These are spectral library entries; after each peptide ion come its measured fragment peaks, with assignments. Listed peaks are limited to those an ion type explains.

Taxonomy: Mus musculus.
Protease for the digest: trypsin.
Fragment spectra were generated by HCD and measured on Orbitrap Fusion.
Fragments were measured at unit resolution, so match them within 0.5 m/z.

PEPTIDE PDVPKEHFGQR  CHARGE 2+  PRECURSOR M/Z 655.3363
175.07 155 y1
185.11 117 a2
213.12 646 b2
312.19 323 b3
451.51 85 y7^2
499.96 999 y8^2
507.18 105 y4
540.49 67 y9-18^2
549.48 586 y9^2
606.89 130 y10^2
644.45 252 y5
646.59 182 precursor-18^2
773.45 181 y6
774.34 71 y6 13C
901.47 141 y7
902.36 84 y7 13C
998.57 892 y8
999.54 468 y8 13C
1097.63 66 y9
1195.60 66 y10-17
Reliability: 99%